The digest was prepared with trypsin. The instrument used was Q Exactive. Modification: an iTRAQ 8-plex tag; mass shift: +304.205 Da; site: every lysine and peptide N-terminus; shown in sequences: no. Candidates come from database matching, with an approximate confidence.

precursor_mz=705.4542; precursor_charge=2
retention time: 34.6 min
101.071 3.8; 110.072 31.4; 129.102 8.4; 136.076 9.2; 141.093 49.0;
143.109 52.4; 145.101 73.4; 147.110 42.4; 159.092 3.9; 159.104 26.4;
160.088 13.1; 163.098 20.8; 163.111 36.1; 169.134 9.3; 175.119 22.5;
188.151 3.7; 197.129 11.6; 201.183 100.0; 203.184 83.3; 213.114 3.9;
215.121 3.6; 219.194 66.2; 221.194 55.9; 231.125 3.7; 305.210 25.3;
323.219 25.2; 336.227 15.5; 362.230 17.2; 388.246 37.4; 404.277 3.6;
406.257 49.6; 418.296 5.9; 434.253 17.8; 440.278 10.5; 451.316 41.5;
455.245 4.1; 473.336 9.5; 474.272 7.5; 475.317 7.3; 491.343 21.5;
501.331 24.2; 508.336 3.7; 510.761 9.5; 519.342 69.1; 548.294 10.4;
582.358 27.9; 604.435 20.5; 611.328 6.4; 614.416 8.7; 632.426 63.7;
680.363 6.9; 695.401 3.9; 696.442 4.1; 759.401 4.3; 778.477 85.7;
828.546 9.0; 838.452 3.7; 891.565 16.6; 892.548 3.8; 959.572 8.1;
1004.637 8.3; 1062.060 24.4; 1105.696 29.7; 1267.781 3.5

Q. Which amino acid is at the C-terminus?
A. Lysine, symbol K.

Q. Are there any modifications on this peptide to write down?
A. Negative.

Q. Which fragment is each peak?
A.
451.32: y1
582.36: y2
778.48: y4
891.57: y5
1004.64: y6
406.26: b1
519.34: b2
632.43: b3
828.55: b5
501.33: b2-H2O
614.42: b3-H2O
491.34: a2
604.44: a3
696.44: p-H2O^2
305.21: tag ion

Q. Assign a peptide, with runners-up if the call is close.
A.
* TLLPVMK (prob. 98%)

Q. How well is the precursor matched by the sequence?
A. With a calculated m/z of 705.4541, the error comes to +0.1 ppm.

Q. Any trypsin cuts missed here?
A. None present.